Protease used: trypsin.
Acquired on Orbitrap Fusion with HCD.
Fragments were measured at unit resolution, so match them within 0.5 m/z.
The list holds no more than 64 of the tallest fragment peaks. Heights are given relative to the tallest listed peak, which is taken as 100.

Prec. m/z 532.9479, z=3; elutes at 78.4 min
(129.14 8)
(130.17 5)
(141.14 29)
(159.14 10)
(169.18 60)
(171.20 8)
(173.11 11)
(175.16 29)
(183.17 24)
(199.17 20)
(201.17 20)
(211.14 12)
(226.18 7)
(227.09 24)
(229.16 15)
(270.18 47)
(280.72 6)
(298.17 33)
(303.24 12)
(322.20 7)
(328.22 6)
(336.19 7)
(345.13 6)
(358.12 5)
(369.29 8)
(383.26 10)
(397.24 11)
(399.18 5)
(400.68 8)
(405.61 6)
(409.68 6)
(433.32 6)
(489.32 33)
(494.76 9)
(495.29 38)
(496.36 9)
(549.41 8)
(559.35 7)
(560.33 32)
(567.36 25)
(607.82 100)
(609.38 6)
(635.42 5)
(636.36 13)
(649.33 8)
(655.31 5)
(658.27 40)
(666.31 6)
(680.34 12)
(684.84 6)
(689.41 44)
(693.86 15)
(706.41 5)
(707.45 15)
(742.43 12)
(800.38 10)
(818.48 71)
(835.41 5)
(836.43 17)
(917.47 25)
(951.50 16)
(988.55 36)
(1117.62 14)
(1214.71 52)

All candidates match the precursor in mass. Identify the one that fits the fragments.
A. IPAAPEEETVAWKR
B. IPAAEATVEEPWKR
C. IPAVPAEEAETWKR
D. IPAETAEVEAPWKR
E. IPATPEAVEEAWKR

Option E: IPATPEAVEEAWKR.

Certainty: firm, 99%
Fragment assignments: 159.14 (immonium W), 175.16 (y1), 183.17 (a2), 211.14 (b2), 280.72 (y4^2), 303.24 (y2), 345.13 (y5^2), 383.26 (b4), 405.61 (y10^3), 409.68 (y6^2), 489.32 (y3), 494.76 (y8^2), 559.35 (y9^2), 560.33 (y4), 607.82 (y10^2), 609.38 (b6), 649.33 (y11-H2O^2), 658.27 (y11^2), 680.34 (b7), 684.84 (y12-H2O^2), 689.41 (y5), 693.86 (y12^2), 742.43 (y13^2), 800.38 (y6-H2O), 818.48 (y6), 917.47 (y7), 988.55 (y8), 1117.62 (y9), 1214.71 (y10)